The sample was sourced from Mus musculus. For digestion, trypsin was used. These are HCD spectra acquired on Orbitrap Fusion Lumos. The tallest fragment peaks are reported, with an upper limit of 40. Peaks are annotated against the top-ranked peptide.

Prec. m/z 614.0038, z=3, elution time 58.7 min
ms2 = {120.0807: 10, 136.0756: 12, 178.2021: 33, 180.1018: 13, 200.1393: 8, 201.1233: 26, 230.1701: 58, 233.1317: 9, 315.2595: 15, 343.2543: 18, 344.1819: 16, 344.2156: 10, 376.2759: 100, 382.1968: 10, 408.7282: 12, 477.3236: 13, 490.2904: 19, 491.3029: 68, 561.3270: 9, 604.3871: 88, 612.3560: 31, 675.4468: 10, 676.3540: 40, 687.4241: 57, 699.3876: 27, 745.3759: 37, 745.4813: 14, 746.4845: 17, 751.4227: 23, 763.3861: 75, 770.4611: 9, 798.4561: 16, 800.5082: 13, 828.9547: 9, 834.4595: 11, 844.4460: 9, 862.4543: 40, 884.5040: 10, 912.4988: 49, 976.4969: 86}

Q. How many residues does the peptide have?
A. Residues: 12.

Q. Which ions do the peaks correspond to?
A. 376.2759 = y1 +K(tmt), 491.3029 = y2 +D, 604.3871 = y3 +L, 751.4227 = y4 +M(ox), 343.2543 = b1 +(tmt)-I, 490.2904 = b2 +M(ox), 561.3270 = b3 +A, 676.3540 = b4 +D, 763.3861 = b5 +S, 862.4543 = b6 +V, 976.4969 = b7 +N, 687.4241 = y4-CH4SO, 800.5082 = y5-CH4SO, 612.3560 = b4-CH4SO, 699.3876 = b5-CH4SO, 745.3759 = b5-H2O, 798.4561 = b6-CH4SO, 844.4460 = b6-H2O, 912.4988 = b7-CH4SO, 315.2595 = a1, 834.4595 = a6, 230.1701 = cleaved tag

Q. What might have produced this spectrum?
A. (tmt)-IM(ox)ADSVNIM(ox)LDK(tmt)
Posterior probability: 99%

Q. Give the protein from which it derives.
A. Cytochrome P450 4A14 (Cyp4a14, O35728), residues 158 to 169.